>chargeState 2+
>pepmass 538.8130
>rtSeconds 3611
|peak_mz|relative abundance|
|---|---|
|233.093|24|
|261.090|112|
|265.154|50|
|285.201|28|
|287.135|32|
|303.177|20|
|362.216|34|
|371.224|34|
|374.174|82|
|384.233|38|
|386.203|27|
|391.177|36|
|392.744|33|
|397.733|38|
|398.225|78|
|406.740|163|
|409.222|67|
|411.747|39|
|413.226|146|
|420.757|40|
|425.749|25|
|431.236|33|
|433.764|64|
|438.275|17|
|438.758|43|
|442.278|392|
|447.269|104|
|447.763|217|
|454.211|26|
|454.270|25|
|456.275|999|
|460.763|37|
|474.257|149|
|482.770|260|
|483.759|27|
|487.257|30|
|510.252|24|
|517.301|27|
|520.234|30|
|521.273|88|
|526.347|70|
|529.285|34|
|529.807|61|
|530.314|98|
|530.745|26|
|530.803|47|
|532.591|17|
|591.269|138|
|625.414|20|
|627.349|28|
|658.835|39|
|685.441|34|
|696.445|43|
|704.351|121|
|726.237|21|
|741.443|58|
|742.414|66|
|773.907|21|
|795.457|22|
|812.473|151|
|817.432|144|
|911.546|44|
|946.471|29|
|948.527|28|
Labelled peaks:
  265.154 y2
  948.527 y9
  285.201 b2
  526.347 b5
  741.443 b7
  371.224 b7(2+)
  812.473 b8
  406.740 b8(2+)
  911.546 b9
  456.275 b9(2+)
  704.351 y7-NH3
  362.216 b7-H2O(2+)
  795.457 b8-NH3
  397.733 b8-H2O(2+)
  398.225 b8-NH3(2+)
  447.269 b9-H2O(2+)
  447.763 b9-NH3(2+)
  529.807 precursor-H2O(2+)
  287.135 internal SQA
  386.203 internal GISQ
Best hit: KRAGISQAVF
Estimated confidence: very strong
PTMs: none | Chemical formula: C48H81N15O13 | Theoretical neutral mass: 1075.6138 Da | Precursor mass error: -2.2 ppm | Backbone bonds with an ion: 6 of 9 | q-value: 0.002 | Protein: DNA-binding protein SATB1 (SATB1, Q01826) | Protein positions: 384-393 | Taxon: Homo sapiens | Precursor neutral mass: 1075.611 Da | Residues whose order the peaks leave open: A3-I5, S6-Q7

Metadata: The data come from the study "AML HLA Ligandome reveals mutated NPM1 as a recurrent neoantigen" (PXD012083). Taxon: Homo sapiens. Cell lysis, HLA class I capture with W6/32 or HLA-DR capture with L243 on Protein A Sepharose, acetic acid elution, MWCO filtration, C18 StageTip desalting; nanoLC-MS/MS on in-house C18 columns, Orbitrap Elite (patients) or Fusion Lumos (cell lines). Note that the peptides were measured with no protease digestion. For these spectra the fragmentation method was CID.